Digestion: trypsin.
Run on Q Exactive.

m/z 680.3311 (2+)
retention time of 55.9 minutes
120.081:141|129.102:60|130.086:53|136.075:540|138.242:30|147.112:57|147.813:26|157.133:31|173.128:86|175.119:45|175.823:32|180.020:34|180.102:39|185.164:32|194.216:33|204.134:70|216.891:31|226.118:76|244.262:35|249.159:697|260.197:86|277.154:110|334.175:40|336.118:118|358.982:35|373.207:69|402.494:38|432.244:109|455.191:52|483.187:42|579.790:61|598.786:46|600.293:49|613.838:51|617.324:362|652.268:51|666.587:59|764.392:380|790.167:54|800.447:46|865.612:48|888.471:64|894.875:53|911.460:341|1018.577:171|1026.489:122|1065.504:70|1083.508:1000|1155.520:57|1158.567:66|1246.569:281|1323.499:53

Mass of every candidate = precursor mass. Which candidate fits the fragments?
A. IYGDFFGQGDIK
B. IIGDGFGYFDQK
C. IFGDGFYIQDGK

A = IYGDFFGQGDIK. Ion matches (b and y): 11 for A, 2 for B and 3 for C.

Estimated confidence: 99%
Peak identities:
1083.508 y10
249.159 a2
136.075 immonium Y
764.392 y7
617.324 y6
911.460 y8
1246.569 y11
120.081 immonium F
1026.489 y9
336.118 internal YGD
277.154 b2
432.244 y4
260.197 y2
1065.504 y10-H2O
129.102 y1-H2O
147.112 y1
130.086 y1-NH3
600.293 y6-NH3
483.187 internal YGDF
334.175 b3